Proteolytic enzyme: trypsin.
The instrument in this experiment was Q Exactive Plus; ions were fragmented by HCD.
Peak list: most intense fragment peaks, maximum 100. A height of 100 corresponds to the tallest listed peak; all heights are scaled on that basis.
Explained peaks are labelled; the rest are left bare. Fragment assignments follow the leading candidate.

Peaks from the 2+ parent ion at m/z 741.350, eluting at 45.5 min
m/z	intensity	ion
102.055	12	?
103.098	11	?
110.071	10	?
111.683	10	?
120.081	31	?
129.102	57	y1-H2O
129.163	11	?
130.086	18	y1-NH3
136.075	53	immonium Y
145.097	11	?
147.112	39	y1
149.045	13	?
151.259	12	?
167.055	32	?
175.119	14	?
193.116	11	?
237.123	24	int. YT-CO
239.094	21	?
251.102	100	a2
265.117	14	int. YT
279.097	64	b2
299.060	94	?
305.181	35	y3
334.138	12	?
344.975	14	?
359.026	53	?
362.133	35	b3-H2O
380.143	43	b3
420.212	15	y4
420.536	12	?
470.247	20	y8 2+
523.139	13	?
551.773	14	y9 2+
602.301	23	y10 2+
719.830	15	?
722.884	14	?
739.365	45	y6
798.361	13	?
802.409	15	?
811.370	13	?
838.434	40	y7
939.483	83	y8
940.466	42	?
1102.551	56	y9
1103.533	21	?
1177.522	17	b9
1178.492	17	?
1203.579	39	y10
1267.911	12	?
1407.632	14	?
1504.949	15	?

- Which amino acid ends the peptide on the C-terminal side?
  K = lysine.

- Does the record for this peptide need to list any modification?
  No modifications to list.

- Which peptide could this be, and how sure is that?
  DYTYTVYRDGTK
Probability: 99%

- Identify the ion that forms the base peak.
  m/z 251.102 = a2; the first 2 residues (DY), charge 1+, minus CO.

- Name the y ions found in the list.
  y1, y3, y4, y6, y7, y8, y9 and y10.

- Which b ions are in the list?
  b2, b3 and b9.

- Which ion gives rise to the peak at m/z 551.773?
  At m/z 551.773 the ion is y9 2+, which denotes the last 9 residues (YTVYRDGTK), charge 2+.